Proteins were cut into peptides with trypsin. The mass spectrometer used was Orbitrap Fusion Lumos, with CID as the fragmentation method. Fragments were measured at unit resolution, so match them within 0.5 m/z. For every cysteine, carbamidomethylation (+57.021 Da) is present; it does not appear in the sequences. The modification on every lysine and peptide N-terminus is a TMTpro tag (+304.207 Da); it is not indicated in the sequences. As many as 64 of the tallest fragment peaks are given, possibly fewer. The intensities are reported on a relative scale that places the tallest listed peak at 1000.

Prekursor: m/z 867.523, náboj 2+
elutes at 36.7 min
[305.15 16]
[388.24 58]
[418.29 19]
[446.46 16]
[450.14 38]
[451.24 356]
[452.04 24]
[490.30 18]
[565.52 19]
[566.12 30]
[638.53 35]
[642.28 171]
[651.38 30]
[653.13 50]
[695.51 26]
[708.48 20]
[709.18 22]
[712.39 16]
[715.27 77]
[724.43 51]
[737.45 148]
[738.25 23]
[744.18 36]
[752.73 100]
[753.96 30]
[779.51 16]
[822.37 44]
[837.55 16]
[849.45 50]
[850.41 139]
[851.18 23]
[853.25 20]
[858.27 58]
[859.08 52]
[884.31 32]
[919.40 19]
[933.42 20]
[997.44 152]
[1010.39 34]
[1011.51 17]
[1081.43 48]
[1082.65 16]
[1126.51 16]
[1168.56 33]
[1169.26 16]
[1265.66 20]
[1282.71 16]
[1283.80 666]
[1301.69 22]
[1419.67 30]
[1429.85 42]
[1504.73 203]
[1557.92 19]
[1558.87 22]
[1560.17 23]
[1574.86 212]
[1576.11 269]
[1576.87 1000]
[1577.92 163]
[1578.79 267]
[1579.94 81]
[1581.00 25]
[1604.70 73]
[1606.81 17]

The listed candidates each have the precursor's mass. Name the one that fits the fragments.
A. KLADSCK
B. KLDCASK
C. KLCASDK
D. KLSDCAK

Result: C, KLCASDK. Number of matched b and y ions: 7 for A, 7 for B, 13 for C and 7 for D.

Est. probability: 98%
Ion assignments:
y1	451.24
y2	566.12
b6++	642.28
y3	653.13
y4	724.43
b1	737.45
b1 iso1	738.25
a2	822.37
b2	850.41
y5	884.31
y6	997.44
b3	1010.39
b3 iso1	1011.51
b4	1081.43
b5	1168.56
b6-H2O	1265.66
b6	1283.80